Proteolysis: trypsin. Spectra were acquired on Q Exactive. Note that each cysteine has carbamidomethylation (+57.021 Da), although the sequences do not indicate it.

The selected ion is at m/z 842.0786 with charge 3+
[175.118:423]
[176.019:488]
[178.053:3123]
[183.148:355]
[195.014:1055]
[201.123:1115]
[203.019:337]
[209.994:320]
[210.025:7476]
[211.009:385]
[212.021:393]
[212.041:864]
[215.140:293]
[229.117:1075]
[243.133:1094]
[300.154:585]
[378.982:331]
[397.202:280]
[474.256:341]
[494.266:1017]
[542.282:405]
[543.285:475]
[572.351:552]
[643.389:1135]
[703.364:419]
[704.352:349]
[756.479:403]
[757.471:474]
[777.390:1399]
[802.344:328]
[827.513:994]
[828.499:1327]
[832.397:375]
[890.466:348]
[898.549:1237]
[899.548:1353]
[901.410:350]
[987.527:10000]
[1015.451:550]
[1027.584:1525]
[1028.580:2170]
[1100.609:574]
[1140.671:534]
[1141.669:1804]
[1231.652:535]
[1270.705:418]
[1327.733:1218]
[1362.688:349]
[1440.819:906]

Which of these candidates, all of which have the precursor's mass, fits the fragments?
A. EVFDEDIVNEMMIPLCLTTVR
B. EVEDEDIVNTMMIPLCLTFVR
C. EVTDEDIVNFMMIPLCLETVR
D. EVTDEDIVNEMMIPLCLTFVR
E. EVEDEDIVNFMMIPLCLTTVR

C
A count of matched b and y ions gives 2 for A, 2 for B, 12 for C, 5 for D and 2 for E.

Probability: 99%
Peaks accounted for:
ion	m/z
y1	175.118
a2	201.123
b2	229.117
y8^2	494.266
y6	777.390
b7	802.344
y7	890.466
b8	901.410
y8	987.527
b9	1015.451
y9	1100.609
y10	1231.652
y11	1362.688